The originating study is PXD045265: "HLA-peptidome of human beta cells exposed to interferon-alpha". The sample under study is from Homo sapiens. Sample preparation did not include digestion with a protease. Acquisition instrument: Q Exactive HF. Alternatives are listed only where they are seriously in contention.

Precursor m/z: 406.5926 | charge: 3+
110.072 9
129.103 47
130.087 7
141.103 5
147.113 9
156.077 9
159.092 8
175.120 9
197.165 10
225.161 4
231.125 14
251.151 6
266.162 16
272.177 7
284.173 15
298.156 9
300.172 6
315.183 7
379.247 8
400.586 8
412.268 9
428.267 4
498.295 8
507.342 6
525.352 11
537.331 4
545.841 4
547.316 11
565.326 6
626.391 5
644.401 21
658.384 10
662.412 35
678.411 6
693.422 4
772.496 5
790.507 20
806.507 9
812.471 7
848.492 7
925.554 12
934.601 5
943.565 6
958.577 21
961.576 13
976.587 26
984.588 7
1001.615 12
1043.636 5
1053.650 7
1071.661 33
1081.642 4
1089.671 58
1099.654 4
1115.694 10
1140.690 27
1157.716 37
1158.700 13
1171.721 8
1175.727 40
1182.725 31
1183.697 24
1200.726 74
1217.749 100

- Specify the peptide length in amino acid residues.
  Its length is 9 residues.

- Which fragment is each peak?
  imm H = 110.072; y1-H2O = 129.103; y1-NH3 = 130.087; y1 = 147.113; imm W = 159.092; b2-NH3 = 225.161; y2-H2O = 266.162; y2 = 284.173; int KHI = 379.247; y3 = 412.268; b3 = 428.267; y4-H2O = 507.342; y4 = 525.352; int LWKH = 565.326; y5 = 662.412; b5 = 693.422; y6 = 790.507; b6 = 806.507; b7 = 934.601; y7 = 976.587; b8-H2O = 1053.650; b8 = 1071.661; y8 = 1089.671

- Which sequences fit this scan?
  KLWKHIKHK, high

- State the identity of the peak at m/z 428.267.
  Peak at m/z 428.267, assigned b3: the first 3 residues (KLW), charge 1+.

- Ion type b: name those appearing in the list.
  b3, b5, b6, b7 and b8.